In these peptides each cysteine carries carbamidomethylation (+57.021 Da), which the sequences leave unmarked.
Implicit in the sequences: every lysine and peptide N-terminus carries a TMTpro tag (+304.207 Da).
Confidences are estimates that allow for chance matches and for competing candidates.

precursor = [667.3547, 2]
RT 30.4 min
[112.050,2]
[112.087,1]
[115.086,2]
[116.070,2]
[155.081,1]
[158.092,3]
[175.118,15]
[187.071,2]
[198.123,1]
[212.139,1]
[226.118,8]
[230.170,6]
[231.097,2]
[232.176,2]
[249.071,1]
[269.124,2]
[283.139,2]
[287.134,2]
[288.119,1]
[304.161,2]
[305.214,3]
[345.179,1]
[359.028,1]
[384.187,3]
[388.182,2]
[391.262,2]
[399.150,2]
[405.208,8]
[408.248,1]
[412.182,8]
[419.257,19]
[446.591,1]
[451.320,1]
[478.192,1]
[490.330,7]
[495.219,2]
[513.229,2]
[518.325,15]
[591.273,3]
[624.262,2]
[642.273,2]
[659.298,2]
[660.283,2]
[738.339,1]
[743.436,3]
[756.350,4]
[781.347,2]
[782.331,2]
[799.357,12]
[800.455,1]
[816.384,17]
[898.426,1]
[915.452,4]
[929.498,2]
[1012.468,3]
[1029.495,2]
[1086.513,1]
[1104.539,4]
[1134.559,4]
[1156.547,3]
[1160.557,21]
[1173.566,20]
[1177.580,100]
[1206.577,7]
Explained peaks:
419.257: b(1)
816.384: y(7)
175.118: y(1)
518.325: b(2)
799.357: y(7)-NH3
405.208: y(3)
412.182: internal PQGE
490.330: a(2)
915.452: y(8)
591.273: y(5)
305.214: cleaved tag
158.092: y(1)-NH3
743.436: b(4)
642.273: internal PQGETE
391.262: a(1)
388.182: y(3)-NH3
513.229: internal PQGET
287.134: y(2)-NH3
304.161: y(2)
929.498: b(6)
283.139: internal PQG
288.119: internal GET
898.426: y(8)-NH3
112.087: immonium R-NH3
800.455: b(5)
Suggested sequence: NVPQGETER (0.99)
Mods: only the fixed ones; Formula: C49[13C]7H93N15[15N]2O20; Precursor error: -0.7 ppm; Cleavages seen: 7 of 8; Neutral mass: 1332.695 Da; Stretches of unproven order: P3-Q4

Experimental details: The biological source of the sample is Mus musculus. Sample conditions: material: chondrocytes; extract: total protein (unenriched); fraction: 01. Digestion protease: trypsin. Recorded on Orbitrap Fusion Lumos.